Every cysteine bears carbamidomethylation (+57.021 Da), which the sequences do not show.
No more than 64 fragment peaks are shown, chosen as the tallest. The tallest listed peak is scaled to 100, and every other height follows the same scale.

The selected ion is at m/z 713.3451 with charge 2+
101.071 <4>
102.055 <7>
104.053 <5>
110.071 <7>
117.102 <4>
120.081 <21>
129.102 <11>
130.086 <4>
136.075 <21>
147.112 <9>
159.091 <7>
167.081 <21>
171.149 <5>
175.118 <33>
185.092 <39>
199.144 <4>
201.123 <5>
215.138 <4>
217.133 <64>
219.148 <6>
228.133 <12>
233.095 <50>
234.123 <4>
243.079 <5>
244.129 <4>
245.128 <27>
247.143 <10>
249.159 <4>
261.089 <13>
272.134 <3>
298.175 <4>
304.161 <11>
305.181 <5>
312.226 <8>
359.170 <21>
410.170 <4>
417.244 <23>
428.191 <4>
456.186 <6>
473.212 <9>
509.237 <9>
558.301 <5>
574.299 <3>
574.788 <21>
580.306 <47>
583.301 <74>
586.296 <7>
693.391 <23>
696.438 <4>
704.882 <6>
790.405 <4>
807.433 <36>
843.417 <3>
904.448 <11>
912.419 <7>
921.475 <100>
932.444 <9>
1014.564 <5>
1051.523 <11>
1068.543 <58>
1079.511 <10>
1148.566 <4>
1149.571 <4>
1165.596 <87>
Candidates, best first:
#1 EMPFNNLYLER	0.99
PTMs: none | Formula: C64H96N16O19S | Precursor mass error: -0.1 ppm | Backbone bonds with an ion: 9 of 10 | Stretches of unproven order: E1-M2
Matched peaks:
- 175.118: y1 +R
- 304.161: y2 +E
- 417.244: y3 +L
- 580.306: y4 +Y
- 693.391: y5 +L
- 807.433: y6 +N
- 921.475: y7 +N
- 1068.543: y8 +F
- 1165.596: y9 +P
- 583.301: y9^2+
- 261.089: b2 +EM
- 790.405: y6-NH3
- 904.448: y7-NH3
- 1051.523: y8-NH3
- 1148.566: y9-NH3
- 574.299: y9-H2O^2+
- 574.788: y9-NH3^2+
- 243.079: b2-H2O
- 102.055: a1
- 233.095: a2
- 217.133: int(PF-CO)
- 228.133: int(NL)
- 245.128: int(PF)
- 359.170: int(PFN)
- 473.212: int(PFNN)
- 586.296: int(PFNNL)
- 104.053: imm(M)
- 120.081: imm(F)
- 136.075: imm(Y)
- 1149.571: y9-NH3 isotope

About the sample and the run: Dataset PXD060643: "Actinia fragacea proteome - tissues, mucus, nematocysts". Sample: Actinia fragacea. The sample: material: nematocysts; extract: SDT buffer protein extract, trypsin digest. The digesting enzyme was trypsin. For these measurements the instrument was Q Exactive HF.